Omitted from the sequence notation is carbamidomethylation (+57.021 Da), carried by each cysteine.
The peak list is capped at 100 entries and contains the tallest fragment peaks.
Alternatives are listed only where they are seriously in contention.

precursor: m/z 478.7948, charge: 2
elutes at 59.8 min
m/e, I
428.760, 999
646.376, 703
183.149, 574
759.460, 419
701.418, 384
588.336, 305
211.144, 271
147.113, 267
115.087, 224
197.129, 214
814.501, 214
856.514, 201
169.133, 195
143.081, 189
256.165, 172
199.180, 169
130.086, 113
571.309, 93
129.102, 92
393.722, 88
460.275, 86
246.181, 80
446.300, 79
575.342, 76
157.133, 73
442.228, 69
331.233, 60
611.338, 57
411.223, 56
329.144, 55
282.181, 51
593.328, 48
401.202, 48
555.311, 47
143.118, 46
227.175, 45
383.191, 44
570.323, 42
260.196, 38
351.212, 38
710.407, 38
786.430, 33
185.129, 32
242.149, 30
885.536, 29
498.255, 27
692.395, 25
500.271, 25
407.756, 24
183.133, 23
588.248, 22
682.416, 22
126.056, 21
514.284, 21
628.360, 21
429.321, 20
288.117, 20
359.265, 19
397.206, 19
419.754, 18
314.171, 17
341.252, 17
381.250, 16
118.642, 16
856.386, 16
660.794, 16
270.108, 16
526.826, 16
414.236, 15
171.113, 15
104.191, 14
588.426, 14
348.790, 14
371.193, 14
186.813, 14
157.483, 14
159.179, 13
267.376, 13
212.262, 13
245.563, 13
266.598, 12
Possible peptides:
#1 AALIQEALK (0.99)
PTMs: none
Formula: C43H77N11O13
Mass error: +5.0 ppm
Intensity explained: 32%
Cleavages seen: 8 of 8
Marked peaks:
mz,ion
115.087,a2
129.102,y1-H2O
130.086,y1-NH3
143.081,b2
147.113,y1
256.165,b3
260.196,y2
314.171,int EAL
329.144,int QEA
331.233,y3
351.212,y6++
371.193,int IQE
407.756,y7++
442.228,int IQEA
460.275,y4
570.323,y5-H2O
571.309,y5-NH3
588.336,y5
701.418,y6
814.501,y7
885.536,y8
Apparently also in the isolation window: VPIAESLVK [z=2] - b2 197.129, y2 246.181, y3 359.265, b4 381.250, y4 446.300, y5 575.342, y6 646.376, b7 710.407, y7 759.460, y8 856.514

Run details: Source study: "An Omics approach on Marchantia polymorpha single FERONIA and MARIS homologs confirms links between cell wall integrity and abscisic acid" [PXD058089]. The sample was prepared from Marchantia polymorpha. Peptides were generated by digestion with trypsin. Fragmentation was carried out by HCD, with Q Exactive Plus as the instrument.